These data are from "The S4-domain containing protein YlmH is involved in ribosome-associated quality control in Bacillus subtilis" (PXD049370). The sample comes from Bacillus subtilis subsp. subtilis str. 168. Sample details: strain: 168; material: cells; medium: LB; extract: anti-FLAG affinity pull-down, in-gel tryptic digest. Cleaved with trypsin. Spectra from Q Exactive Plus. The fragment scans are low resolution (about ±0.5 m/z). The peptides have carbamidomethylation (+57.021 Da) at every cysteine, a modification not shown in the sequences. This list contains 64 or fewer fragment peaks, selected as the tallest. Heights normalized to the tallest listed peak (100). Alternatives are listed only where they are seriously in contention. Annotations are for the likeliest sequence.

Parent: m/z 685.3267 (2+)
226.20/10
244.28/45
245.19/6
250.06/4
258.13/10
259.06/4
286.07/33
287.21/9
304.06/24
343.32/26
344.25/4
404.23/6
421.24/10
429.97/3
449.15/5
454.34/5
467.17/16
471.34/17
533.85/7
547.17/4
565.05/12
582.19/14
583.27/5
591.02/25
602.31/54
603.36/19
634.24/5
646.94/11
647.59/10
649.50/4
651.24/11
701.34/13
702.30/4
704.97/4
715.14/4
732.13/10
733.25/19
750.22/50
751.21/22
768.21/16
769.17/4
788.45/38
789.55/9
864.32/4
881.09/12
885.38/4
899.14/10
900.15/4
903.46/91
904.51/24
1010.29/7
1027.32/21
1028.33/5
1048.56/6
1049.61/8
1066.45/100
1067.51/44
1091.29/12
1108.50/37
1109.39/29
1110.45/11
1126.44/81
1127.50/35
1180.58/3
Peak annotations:
y2 244.28
y3 343.32
y4 471.34
y5 602.31
y6 701.34
y7 788.45
y8 903.46
y9 1066.45
y9 2+ 533.85
y10 1180.58
y10 2+ 591.02
b2 304.06
b3 467.17
b4 582.19
b6 768.21
b8 1027.32
b9 1126.44
y2-H2O 226.20
y4-NH3 454.34
y8-H2O 885.38
y9-H2O 1048.56
y9-NH3 1049.61
b2-H2O 286.07
b3-H2O 449.15
b4-NH3 565.05
b5-H2O 651.24
b6-H2O 750.22
b8-NH3 1010.29
b9-H2O 1108.50
b4 isotope 583.27
y5 isotope 603.36
y6 isotope 702.30
b6-H2O isotope 751.21
b6 isotope 769.17
y7 isotope 789.55
y8 isotope 904.51
b8 isotope 1028.33
y9 isotope 1067.51
b9 isotope 1127.50
Best match: (+42.01)-FNYDSVMQVPK
Chance of being right: 75%
Observed mass: 1368.639 Da